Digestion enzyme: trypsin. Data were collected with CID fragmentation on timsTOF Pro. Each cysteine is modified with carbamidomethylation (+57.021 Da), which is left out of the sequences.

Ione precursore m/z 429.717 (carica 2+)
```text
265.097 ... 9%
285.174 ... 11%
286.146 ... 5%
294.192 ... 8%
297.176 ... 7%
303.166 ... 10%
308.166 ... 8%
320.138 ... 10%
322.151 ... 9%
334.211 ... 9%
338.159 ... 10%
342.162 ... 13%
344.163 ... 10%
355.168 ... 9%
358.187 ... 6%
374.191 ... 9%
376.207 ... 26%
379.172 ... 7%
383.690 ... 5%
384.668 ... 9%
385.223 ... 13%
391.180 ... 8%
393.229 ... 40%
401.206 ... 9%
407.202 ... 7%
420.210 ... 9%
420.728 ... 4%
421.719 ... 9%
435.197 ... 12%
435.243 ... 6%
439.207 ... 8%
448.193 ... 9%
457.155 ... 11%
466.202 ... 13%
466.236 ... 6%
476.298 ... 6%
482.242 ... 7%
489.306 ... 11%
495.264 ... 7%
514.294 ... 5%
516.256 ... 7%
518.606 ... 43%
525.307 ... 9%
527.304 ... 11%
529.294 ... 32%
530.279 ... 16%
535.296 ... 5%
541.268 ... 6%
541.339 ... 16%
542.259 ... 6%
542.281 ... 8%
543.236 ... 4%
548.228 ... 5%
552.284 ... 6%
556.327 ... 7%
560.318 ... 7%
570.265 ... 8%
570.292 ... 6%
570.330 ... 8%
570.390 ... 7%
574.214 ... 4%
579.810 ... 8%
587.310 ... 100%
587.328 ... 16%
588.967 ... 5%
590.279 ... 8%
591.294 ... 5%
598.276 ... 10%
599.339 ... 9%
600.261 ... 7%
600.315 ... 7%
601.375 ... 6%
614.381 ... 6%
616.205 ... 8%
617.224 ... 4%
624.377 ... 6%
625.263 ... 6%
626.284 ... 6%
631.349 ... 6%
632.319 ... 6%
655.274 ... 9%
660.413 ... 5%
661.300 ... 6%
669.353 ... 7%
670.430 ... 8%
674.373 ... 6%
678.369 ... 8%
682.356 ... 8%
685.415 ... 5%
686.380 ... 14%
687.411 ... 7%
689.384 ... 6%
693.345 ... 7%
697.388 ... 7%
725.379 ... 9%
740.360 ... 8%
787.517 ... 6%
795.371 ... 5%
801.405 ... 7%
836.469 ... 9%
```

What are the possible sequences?
GDVGHFAR
Reliability: high, 98%

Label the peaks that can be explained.
- 393.229: y3 +FAR
- 530.279: y4 +H
- 587.310: y5 +G
- 686.380: y6 +V
- 801.405: y7 +D
- 401.206: y7^2+
- 466.202: b5
- 376.207: y3-NH3
- 570.292: y5-NH3
- 669.353: y6-NH3
- 448.193: b5-H2O

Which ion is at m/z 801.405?
m/z 801.405 corresponds to y7, i.e. the last 7 residues (DVGHFAR), charge 1+.